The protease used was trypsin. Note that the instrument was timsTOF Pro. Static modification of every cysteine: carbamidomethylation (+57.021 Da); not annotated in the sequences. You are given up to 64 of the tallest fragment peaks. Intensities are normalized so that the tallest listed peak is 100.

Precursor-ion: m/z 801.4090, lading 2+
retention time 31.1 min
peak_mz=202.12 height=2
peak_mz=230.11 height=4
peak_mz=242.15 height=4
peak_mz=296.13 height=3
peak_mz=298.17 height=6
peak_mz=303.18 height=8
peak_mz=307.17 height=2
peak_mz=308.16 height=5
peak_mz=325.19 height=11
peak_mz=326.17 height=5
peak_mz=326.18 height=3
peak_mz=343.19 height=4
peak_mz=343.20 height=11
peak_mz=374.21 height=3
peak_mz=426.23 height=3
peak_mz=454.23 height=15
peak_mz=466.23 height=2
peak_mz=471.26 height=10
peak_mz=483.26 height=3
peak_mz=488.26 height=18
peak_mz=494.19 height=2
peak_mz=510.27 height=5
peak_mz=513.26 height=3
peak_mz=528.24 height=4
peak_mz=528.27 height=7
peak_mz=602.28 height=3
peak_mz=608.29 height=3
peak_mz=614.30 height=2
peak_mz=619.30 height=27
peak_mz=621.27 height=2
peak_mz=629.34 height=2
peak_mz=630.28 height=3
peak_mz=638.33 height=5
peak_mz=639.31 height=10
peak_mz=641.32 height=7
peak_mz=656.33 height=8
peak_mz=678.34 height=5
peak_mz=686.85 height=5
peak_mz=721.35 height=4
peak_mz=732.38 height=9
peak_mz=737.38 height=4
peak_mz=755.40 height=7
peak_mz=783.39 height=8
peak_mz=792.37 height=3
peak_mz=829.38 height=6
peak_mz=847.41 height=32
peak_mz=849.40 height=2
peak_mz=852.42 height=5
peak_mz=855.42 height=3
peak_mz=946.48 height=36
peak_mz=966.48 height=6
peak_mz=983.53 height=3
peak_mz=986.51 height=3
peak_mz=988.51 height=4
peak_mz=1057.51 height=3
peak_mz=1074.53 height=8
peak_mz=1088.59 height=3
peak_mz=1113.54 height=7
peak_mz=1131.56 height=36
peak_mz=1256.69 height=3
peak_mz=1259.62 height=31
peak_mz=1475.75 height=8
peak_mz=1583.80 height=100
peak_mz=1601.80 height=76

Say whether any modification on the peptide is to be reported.
Modifications to report: none.

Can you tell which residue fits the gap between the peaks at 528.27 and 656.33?
Gap 128.06: glutamine (Q), residue mass 128.06.

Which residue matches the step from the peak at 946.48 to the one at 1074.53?
Subtraction gives 128.05, which matches the residue mass of glutamine (Q) (128.06).

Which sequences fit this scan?
* QTIQGQVDLMNAQR (99%)

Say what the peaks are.
parent at 1601.80 | y8 at 946.48 | y10 at 1131.56 | y7 at 847.41 | y11 at 1259.62 | y5 at 619.30 | y4 at 488.26 | b4-NH3 at 454.23 | b3-H2O at 325.19 | b3 at 343.20 | b4 at 471.26 | b6-NH3 at 639.31 | y6 at 732.38 | y2 at 303.18 | b6 at 656.33 | y9 at 1074.53 | y10-H2O at 1113.54 | b7 at 755.40 | b5 at 528.27 | b9-NH3 at 966.48 | b8-H2O at 852.42 | y12-NH3++ at 678.34 | b5-H2O at 510.27 | b3-NH3 at 326.17 | b6-H2O at 638.33 | y12++ at 686.85 | internal IQ at 242.15 | y13++ at 737.38 | b2 at 230.11 | b9 at 983.53 | y5-NH3 at 602.28 | y9-NH3 at 1057.51 | y3 at 374.21 | a2 at 202.12

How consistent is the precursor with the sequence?
Compared with the calculated m/z (801.4068), the error amounts to +2.7 ppm.

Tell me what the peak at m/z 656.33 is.
m/z 656.33 is identified as b6, representing the first 6 residues (QTIQGQ), charge 1+.

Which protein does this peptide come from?
Membrane fusion protein (MFP) family protein (rsaE, A0A0H3C6E1), residues 154 to 167.